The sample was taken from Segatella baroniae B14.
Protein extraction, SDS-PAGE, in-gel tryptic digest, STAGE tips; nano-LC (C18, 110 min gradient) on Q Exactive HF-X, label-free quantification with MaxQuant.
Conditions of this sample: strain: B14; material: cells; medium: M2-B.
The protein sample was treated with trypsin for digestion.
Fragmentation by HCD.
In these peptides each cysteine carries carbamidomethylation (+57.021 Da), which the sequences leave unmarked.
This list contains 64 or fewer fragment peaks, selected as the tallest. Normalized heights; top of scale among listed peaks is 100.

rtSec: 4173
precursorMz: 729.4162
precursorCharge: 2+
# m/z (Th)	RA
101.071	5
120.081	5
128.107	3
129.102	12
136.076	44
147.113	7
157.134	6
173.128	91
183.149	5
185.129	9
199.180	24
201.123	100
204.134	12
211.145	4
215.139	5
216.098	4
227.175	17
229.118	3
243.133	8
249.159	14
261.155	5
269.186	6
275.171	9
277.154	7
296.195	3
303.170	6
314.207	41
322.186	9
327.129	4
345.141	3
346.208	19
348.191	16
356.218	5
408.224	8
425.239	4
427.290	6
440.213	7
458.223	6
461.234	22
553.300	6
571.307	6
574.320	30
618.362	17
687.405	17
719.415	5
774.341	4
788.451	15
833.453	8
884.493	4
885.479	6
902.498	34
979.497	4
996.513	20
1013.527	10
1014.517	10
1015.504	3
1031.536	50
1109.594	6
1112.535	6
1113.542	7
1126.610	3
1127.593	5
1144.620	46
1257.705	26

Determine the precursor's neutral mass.
Taking the proton mass 1.00728 off the m/z and then multiplying by 2 gives 1456.818 Da.

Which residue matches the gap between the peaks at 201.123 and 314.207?
Peak-to-peak difference 113.084; matches leucine or isoleucine (L/I), residue mass 113.084.

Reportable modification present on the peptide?
No, there is none to report.

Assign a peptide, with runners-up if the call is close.
TVILENTILDAAGK, confident, 99%

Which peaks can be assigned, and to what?
| m/z | ion |
|---|---|
| 129.102 | y1-H2O |
| 147.113 | y1 |
| 173.128 | a2 |
| 199.180 | int. IL-CO |
| 201.123 | b2 |
| 204.134 | y2 |
| 215.139 | int. TI |
| 216.098 | int. NT |
| 227.175 | int. IL |
| 229.118 | int. LD |
| 243.133 | int. LE |
| 275.171 | y3 |
| 296.195 | b3-H2O |
| 314.207 | b3 |
| 327.129 | int. ENT-H2O |
| 345.141 | int. ENT |
| 346.208 | y4 |
| 356.218 | int. ILE |
| 427.290 | b4 |
| 458.223 | int. LENT |
| 461.234 | y5 |
| 574.320 | y6 |
| 687.405 | y7 |
| 788.451 | y8 |
| 902.498 | y9 |
| 1013.527 | y10-H2O |
| 1014.517 | y10-NH3 |
| 1031.536 | y10 |
| 1126.610 | y11-H2O |
| 1127.593 | y11-NH3 |
| 1144.620 | y11 |
| 1257.705 | y12 |

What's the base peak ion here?
Ion: b2. m/z: 201.123. Corresponds to the first 2 residues (TV), charge 1+.